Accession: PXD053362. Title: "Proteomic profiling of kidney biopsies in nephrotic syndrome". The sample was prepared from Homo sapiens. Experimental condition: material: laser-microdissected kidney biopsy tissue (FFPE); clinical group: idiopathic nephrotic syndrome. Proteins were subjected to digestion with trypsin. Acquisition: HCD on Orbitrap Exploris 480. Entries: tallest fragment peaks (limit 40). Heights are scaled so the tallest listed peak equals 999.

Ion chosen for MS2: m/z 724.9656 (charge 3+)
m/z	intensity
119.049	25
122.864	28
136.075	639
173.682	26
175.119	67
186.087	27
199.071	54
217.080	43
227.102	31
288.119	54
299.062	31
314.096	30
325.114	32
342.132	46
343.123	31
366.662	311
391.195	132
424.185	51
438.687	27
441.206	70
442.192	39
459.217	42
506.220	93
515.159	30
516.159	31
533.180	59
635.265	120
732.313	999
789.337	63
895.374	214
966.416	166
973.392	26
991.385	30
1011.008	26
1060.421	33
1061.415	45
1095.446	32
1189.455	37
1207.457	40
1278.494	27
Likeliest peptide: QGSSVSQDSDSEAYPEDSER
P(correct): 0.99
Modified residues: none | Molecular formula: C85H129N25O42 | Calculated mass: 2171.8727 Da | Precursor error: +1.0 ppm | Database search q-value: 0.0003 | Source protein: Filaggrin (FLG, P20930) | Location: 3859-3878 | Precursor neutral mass: 2171.875 Da
What each peak is:
136.08  imm Y
175.12  y1
186.09  b2
199.07  int SE-H2O
217.08  int SE
227.10  int PE
288.12  int SEA
342.13  int PED
343.12  b4-NH3
366.66  y6^2
391.20  y3
441.21  b5-H2O
442.19  b5-NH3
459.22  b5
506.22  y4
635.27  y5
732.31  y6
789.34  b8
895.37  y7
966.42  y8
973.39  b10-H2O
991.39  b10
1060.42  b11-H2O
1061.42  b11-NH3
1095.45  y9
1189.46  b12-H2O
1207.46  b12
1278.49  b13